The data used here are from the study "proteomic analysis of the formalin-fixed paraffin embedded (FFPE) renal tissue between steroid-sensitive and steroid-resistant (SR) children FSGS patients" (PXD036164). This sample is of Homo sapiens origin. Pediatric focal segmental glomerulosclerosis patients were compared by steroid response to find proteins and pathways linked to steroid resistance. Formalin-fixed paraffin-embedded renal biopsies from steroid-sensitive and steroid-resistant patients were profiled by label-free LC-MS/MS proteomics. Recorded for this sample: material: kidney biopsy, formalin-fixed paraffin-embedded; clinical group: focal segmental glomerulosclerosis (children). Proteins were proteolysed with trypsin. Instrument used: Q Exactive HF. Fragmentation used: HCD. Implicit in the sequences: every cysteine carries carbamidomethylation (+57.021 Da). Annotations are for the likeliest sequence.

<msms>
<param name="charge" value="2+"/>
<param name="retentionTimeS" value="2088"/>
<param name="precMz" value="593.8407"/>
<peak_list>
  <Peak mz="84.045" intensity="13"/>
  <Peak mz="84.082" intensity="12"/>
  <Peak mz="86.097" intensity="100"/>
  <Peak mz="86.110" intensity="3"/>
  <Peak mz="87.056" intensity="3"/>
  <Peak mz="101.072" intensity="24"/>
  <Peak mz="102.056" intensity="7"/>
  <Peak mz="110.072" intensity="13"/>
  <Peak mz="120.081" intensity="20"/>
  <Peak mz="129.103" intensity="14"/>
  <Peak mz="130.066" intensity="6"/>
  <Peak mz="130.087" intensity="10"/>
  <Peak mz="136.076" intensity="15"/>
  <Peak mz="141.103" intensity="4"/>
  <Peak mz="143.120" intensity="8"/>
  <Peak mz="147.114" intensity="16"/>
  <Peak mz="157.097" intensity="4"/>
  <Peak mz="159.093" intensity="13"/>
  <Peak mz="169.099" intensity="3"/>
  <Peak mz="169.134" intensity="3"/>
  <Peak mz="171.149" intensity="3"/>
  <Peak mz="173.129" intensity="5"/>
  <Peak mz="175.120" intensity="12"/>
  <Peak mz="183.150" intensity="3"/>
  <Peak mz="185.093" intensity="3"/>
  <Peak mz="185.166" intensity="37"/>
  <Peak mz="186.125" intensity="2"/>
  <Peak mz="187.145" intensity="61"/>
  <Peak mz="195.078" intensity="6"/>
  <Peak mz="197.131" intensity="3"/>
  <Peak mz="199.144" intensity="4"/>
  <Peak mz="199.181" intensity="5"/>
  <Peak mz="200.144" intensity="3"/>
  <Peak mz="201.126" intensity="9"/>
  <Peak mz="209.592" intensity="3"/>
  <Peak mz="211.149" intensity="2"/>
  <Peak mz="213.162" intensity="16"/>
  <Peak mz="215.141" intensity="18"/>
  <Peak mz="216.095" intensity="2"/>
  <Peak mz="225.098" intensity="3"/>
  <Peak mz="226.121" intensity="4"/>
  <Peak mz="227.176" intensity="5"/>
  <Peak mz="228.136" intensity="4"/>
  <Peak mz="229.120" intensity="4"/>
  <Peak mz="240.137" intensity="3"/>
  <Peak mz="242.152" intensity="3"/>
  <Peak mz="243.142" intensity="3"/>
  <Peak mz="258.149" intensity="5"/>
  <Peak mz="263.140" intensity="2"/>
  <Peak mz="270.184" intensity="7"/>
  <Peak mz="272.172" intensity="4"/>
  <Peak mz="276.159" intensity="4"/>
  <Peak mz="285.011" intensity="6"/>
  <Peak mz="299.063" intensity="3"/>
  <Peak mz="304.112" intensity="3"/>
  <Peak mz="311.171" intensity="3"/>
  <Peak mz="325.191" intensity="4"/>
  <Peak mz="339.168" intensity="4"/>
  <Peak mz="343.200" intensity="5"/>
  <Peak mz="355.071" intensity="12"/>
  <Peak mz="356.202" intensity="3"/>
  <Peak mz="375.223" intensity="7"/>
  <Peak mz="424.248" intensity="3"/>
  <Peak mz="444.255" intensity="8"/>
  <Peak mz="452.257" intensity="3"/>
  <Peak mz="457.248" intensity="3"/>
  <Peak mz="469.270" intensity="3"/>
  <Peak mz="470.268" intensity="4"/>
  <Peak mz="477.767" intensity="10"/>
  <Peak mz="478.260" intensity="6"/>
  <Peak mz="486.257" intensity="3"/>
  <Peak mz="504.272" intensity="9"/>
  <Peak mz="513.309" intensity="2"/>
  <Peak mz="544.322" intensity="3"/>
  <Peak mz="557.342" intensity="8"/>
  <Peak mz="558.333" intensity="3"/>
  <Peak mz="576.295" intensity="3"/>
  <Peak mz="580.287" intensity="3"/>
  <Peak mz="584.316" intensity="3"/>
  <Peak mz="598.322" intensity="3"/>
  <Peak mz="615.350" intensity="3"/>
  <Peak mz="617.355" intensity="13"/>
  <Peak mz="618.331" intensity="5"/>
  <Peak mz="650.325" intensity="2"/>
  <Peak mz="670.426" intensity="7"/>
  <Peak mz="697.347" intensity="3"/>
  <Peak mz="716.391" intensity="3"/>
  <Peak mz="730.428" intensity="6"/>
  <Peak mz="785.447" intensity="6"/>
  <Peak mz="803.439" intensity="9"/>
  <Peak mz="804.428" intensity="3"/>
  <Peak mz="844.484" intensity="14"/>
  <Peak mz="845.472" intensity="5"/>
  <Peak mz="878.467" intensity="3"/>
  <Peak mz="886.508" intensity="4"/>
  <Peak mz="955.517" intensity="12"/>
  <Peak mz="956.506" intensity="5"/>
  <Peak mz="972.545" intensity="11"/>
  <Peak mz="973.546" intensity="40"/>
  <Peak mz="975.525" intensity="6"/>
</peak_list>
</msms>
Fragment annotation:
ion	m/z
immonium E-H2O	84.045
immonium K-NH3	84.082
immonium L/I	86.097
immonium N	87.056
immonium Q	101.072
immonium E	102.056
y1-H2O+	129.103
y1-NH3+	130.087
y1+	147.114
a2+	187.145
b2-H2O+	197.131
b2+	215.141
y2-H2O+	258.149
y2+	276.159
b3-H2O+	325.191
b3+	343.200
y3+	375.223
b4+	457.248
internal NILE	470.268
y8-H2O++	477.767
y8-NH3++	478.260
y4-H2O+	486.257
y4+	504.272
y5+	617.355
y7+	844.484
y8-NH3+	955.517
y8+	972.545
Sequence: TLQNILEVEK
Assignment confidence: 99%
Also possible: none close
Modified residues: none
Calculated mass: 1185.6605 Da
Error: +5.3 ppm
Backbone bonds with an ion: 8 of 9
Protein match: Glycolipid transfer protein (GLTP, Q9NZD2)
Protein positions: 69-78
Species: Homo sapiens
Observed mass: 1185.667 Da
Order not shown by the fragments: T1-L2